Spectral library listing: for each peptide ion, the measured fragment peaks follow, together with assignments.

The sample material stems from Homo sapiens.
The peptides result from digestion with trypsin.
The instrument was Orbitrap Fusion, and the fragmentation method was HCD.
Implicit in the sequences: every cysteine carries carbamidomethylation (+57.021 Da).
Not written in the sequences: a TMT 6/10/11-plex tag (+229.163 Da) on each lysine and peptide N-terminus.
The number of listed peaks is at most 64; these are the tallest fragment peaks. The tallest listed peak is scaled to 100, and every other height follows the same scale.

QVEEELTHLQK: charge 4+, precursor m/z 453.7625
102.055	40	immonium E
110.071	22	immonium H
120.081	40	?
173.453	10	?
173.462	21	?
175.119	13	?
206.641	13	?
215.139	8	LT internal
215.154	6	?
230.170	27	cleaved tag
233.128	15	?
233.165	42	?
239.113	12	TH internal
241.082	11	EE-H2O internal
243.134	7	EL internal
247.196	6	?
251.150	6	HL internal
259.092	12	EE internal
261.160	9	?
277.118	6	?
292.683	12	?
328.202	6	?
330.233	16	a1
352.198	9	LTH internal
358.228	100	b1
376.275	86	y1
377.742	36	y4(2+)
387.271	10	?
388.238	9	?
428.266	18	y5(2+)
429.301	14	a2
447.312	52	?
457.297	74	b2
484.809	14	y6(2+)
487.306	10	y2-NH3
489.358	11	?
501.323	13	?
504.334	59	y2
516.314	24	?
540.324	13	y7-H2O(2+)
549.329	12	y7(2+)
558.344	21	a3
576.355	49	?
584.361	24	?
586.339	29	b3
602.371	28	?
604.846	14	y8-H2O(2+)
613.851	17	y8(2+)
616.382	6	?
617.418	61	y3
627.346	8	?
645.357	82	?
647.429	26	?
655.397	8	?
660.360	6	?
669.366	7	y9-H2O(2+)
673.408	64	?
689.438	8	?
715.383	10	b4
754.478	17	y4
786.492	13	?
792.424	42	?
810.491	9	?
855.525	7	y5
Confidence in the match: near certain

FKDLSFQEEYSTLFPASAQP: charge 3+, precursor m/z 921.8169
116.071	13	y1
120.081	16	immonium F
136.076	14	immonium Y
141.102	8	PA-CO internal
159.076	7	AS internal
169.097	14	PA internal
173.459	30	?
226.118	13	y2-H2O
227.102	19	y2-NH3
230.170	13	cleaved tag
238.118	13	PAS-H2O internal
256.129	13	PAS internal
287.135	6	SAQ internal
309.155	10	?
327.166	8	PASA internal
344.193	6	?
376.275	13	?
425.266	8	b3(2+)
455.225	19	y5-H2O
471.287	6	?
477.324	6	?
551.176	5	?
564.355	16	?
598.859	6	b6(2+)
618.348	14	?
635.393	14	?
662.887	10	b7(2+)
663.388	13	b7(2+) iso1
692.416	6	?
727.409	22	b8(2+)
778.434	6	?
791.929	60	b9(2+)
792.432	67	b9(2+) iso1
798.455	14	?
828.486	15	?
849.524	9	b3
859.965	9	?
869.495	11	?
873.461	28	b10(2+)
873.963	39	b10(2+) iso1
907.972	16	b11-H2O(2+)
908.473	25	b11-H2O(2+) iso1
916.978	19	b11(2+)
917.478	28	b11(2+) iso1
936.484	7	?
936.986	9	?
940.536	6	?
941.570	21	?
945.488	7	?
949.490	22	?
949.992	37	?
954.003	8	?
958.496	71	b12-H2O(2+)
958.997	100	b12-H2O(2+) iso1
967.501	17	b12(2+)
968.002	29	b12(2+) iso1
1015.039	19	b13-H2O(2+)
1015.539	30	b13-NH3(2+)
1024.042	12	b13(2+)
1024.544	18	b13(2+) iso1
1027.561	15	?
1028.591	13	?
1098.078	11	?
1583.858	6	?
Confidence in the match: near certain

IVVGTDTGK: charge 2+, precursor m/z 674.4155
110.071	21	?
136.076	7	?
173.150	7	?
173.454	20	?
173.463	14	?
175.119	11	?
176.160	7	?
230.170	100	cleaved tag
248.181	15	?
255.145	17	?
287.191	7	?
312.167	13	?
315.259	35	a1
343.254	63	b1
376.275	30	y1
402.245	11	?
433.297	14	y2
442.323	60	b2
475.345	8	?
503.287	8	?
517.271	7	?
534.345	50	y3
541.391	38	b3
598.412	10	b4
605.291	7	?
635.384	11	?
643.391	7	?
649.372	12	y4
651.863	11	?
652.411	10	?
652.856	10	?
658.875	8	?
664.869	16	?
665.414	9	precursor-H2O(2+)
687.377	7	?
694.378	7	?
699.463	8	b5
704.359	19	?
750.424	12	y5
807.442	67	y6
814.488	33	b6
817.445	24	?
818.445	26	?
897.395	7	?
900.535	9	?
906.511	61	y7
930.523	9	?
931.516	16	?
932.596	12	?
933.097	18	?
1005.579	72	y8
1018.565	13	?
1060.566	10	?
1075.587	9	?
1117.590	16	?
1118.656	13	?
1119.675	10	?
1188.623	51	?
1189.610	69	?
1190.693	39	?
1191.639	37	?
1192.628	26	?
1192.701	31	?
1193.723	41	?
Confidence in the match: near certain